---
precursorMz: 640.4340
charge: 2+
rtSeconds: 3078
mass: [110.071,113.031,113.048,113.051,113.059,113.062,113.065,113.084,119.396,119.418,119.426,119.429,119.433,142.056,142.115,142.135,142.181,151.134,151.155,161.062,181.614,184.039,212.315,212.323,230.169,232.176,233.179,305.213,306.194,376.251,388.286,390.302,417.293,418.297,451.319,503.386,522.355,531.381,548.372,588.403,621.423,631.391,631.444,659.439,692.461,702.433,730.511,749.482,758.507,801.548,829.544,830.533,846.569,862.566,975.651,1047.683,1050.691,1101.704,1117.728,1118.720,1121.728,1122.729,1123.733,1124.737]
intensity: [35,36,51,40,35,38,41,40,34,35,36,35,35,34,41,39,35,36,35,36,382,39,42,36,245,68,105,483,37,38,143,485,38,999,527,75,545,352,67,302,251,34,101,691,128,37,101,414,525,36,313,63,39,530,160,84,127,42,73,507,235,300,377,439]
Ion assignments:
| m/z | ion |
|---|---|
| 451.32 | y(1) |
| 522.36 | y(2) |
| 621.42 | y(3) |
| 692.46 | y(4) |
| 749.48 | y(5) |
| 862.57 | y(6) |
| 418.30 | b(1) |
| 531.38 | b(2) |
| 588.40 | b(3) |
| 659.44 | b(4) |
| 758.51 | b(5) |
| 829.54 | b(6) |
| 390.30 | a(1) |
| 503.39 | a(2) |
| 631.44 | a(4) |
| 730.51 | a(5) |
| 801.55 | a(6) |
| 305.21 | whole tag |
Peptide matches:
- (tmtpro)-ILGAVAK(tmtpro) (prob. 95%)
Modifications: a TMTpro tag on the N-terminus and a TMTpro tag on K7
Calculated monoisotopic mass: 1278.8521 Da
Share of listed intensity explained: 60%
Cleavages seen: 6 of 6

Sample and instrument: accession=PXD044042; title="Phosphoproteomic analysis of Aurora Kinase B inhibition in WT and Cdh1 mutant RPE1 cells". This sample is of Homo sapiens origin. Sample details: strain: RPE1; material: cells; tmt mix: wild type and Cdh1 mutant, barasertib and untreated. Proteolysis was carried out with trypsin. Recorded with HCD fragmentation (instrument: Orbitrap Eclipse).